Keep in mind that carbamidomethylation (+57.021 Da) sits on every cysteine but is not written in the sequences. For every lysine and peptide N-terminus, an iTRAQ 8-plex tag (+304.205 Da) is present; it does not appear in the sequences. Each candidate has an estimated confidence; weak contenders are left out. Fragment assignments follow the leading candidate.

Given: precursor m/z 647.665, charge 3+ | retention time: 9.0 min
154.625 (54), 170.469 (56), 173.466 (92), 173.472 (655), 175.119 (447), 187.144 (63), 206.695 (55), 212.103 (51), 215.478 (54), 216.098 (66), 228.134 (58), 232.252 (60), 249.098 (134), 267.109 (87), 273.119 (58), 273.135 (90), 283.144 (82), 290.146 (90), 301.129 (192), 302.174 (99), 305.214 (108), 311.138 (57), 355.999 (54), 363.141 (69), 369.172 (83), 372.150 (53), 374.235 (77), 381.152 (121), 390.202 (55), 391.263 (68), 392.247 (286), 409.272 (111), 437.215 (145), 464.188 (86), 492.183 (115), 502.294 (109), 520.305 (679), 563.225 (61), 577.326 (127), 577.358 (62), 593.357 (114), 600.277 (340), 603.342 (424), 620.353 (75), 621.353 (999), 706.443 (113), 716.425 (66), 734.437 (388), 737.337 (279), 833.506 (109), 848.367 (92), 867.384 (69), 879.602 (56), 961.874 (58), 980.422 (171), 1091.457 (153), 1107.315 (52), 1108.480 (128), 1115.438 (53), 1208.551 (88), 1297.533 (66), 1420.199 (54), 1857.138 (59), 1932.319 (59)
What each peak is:
* 175.119 = y1 +R
* 290.146 = y2 +D
* 437.215 = y3 +F
* 600.277 = y4 +Y
* 737.337 = y5 +H
* 369.172 = y5++
* 980.422 = y7 +NE
* 1108.480 = y8 +Q
* 392.247 = b1 +S
* 520.305 = b2 +Q
* 621.353 = b3 +T
* 734.437 = b4 +I
* 833.506 = b5 +V
* 273.119 = y2-NH3
* 848.367 = y6-H2O
* 1091.457 = y8-NH3
* 502.294 = b2-H2O
* 603.342 = b3-H2O
* 716.425 = b4-H2O
* 593.357 = a3
* 706.443 = a4
* 228.134 = internal VQ
* 249.098 = internal EH-H2O
* 267.109 = internal EH
* 273.135 = internal HY-CO
* 283.144 = internal YF-CO
* 301.129 = internal HY
* 311.138 = internal YF
* 363.141 = internal NEH-H2O
* 372.150 = internal QNE
* 381.152 = internal NEH
* 563.225 = internal HYFD
* 305.214 = cleaved tag
Possible sequences:
  SQTIVQNEHYFDR | 99%
PTMs: only the fixed ones; Monoisotopic mass: 1939.9695 Da; Share of listed intensity explained: 70%; Bond coverage: 11 of 12; Protein's organism: Saccharomyces cerevisiae; Neutral mass: 1939.973 Da

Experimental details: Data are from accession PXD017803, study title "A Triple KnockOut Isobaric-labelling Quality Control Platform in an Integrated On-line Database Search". This one is from Saccharomyces cerevisiae. The study presents a quality control platform for isobaric-tag (TMTpro) quantification built on a Triple Knock-Out yeast digest standard, in which knockout channels reveal ratio compression from ion interference. Labelled standard digests are acquired with different acquisition methods to compare interference and instrument performance. The proteins underwent trypsin digestion. Ion dissociation was performed by HCD.